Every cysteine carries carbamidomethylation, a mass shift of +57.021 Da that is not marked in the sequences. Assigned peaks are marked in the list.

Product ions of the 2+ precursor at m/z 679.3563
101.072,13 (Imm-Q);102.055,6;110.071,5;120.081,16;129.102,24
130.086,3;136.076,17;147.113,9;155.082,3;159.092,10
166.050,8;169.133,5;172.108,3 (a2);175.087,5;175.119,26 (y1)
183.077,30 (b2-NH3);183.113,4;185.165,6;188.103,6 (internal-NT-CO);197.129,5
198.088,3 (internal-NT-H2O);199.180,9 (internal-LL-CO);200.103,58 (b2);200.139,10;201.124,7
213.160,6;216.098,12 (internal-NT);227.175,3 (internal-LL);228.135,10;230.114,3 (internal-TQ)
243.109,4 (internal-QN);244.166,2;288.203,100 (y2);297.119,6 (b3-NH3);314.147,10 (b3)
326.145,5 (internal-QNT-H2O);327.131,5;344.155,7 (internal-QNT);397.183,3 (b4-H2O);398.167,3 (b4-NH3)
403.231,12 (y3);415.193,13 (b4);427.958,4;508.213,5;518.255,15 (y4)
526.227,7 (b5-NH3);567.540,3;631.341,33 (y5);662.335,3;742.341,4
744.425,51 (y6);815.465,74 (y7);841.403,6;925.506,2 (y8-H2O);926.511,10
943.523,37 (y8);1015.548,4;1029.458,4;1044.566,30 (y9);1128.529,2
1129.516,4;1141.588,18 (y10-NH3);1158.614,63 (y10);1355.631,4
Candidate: AQNTQALLDDIR (very high, 99%)
Modified residues: none; Theoretical neutral mass: 1356.6997 Da; Mass error: -1.2 ppm; Intensity explained: 75%; Bond coverage: 10 of 11; Protein: Cilia- and flagella-associated protein 45 (Tb08.4A8.180, Q57UZ3); Location: 313-324; Observed mass: 1356.698 Da; Order not fixed by the main ion series: A1-Q2

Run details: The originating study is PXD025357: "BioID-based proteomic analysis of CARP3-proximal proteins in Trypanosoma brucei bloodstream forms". Source species: Trypanosoma brucei. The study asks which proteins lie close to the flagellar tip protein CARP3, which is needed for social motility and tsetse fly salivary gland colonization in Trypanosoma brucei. Proteolysis: trypsin. Measurements were performed with Q Exactive as the instrument. The software merged each recognised isotope cluster into one peak at charge 1.